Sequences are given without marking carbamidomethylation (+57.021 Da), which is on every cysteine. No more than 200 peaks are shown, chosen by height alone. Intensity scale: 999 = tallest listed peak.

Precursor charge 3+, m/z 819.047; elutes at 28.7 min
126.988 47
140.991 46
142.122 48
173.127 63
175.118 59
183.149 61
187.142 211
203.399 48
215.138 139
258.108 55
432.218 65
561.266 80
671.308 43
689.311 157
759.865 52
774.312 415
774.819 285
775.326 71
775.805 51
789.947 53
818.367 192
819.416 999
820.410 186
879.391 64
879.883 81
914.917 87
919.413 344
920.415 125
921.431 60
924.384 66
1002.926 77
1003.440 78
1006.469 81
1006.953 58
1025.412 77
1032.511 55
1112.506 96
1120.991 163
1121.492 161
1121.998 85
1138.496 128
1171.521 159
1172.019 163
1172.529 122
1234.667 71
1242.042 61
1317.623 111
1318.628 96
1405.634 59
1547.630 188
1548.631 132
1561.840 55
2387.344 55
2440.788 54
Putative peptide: ITDDLEAHQDPSTLTEQEEQR (prob. 0.90)
Modifications: none
Calculated mass: 2454.1147 Da
Matched intensity: 40%
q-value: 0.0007
Protein match: Acetyl-CoA carboxylase (pod-2, H2L0M0)
Protein's organism: Caenorhabditis elegans
Precursor neutral mass: 2454.119 Da
Fragment ions: y1 at 175.12, a2 at 187.14, b2 at 215.14, int(EQ) at 258.11, y3 at 432.22, y4 at 561.27, y5-H2O at 671.31, y5 at 689.31, b14-H2O++ at 759.87, y7 at 919.41, y7 isotope at 920.42, b18-H2O++ at 1003.44, y19++ at 1120.99, y19++ isotope at 1121.49, y19++ 2nd isotope at 1122.00, b10 at 1138.50, y20++ at 1171.52, y20++ isotope at 1172.02, y20++ 2nd isotope at 1172.53, y11 at 1317.62, y11 isotope at 1318.63, b13-H2O at 1405.63

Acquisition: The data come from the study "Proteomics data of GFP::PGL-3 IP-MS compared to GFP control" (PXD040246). Sample species: Caenorhabditis elegans. Recorded for this sample: material: embryos; treatment: heat stress (26 °C); extract: GFP-Trap immunoprecipitation. The enzyme used for digestion was trypsin. Instrument used: Orbitrap Exploris 480. Fragmentation used: HCD.